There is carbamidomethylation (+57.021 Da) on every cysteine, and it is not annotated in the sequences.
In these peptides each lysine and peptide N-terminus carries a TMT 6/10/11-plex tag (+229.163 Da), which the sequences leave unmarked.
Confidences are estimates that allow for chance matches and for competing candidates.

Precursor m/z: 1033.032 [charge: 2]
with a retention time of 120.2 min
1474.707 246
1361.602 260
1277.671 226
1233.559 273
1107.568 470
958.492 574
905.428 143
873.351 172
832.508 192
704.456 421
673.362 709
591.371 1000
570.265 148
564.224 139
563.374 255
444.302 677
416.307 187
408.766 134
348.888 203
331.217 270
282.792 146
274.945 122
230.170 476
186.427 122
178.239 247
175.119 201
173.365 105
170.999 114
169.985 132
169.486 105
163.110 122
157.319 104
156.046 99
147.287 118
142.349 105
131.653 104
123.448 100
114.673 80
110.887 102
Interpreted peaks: y1 = 175.119 | intact tag = 230.170 | b1 = 331.217 | a2 = 416.307 | b2 = 444.302 | a3 = 563.374 | b3 = 591.371 | y5 = 673.362 | b4 = 704.456 | b5 = 832.508 | y8 = 958.492 | b7 = 1107.568 | y10 = 1233.559 | b9 = 1277.671 | y11 = 1361.602 | y12 = 1474.707
Top candidate: TLFIQCDVADQEQLR
How sure: confident, 99%
Mods: only the fixed ones
Molecular formula: C86[13C]4H146N23[15N]O29S
Monoisotopic mass: 2064.0513 Da
Matched intensity: 68%
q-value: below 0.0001
Protein match: 15-hydroxyprostaglandin dehydrogenase [NAD(+)] (HIBADH, A0ABI7WT88)
Residues: 93-107
Taxon: Felis catus
Order taken from the database: C6-D7, V8-A9, Q11-L14

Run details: Sample: Felis catus. Sample conditions: material: kidney cortex. Enzyme: trypsin. Acquired on Orbitrap Fusion Lumos.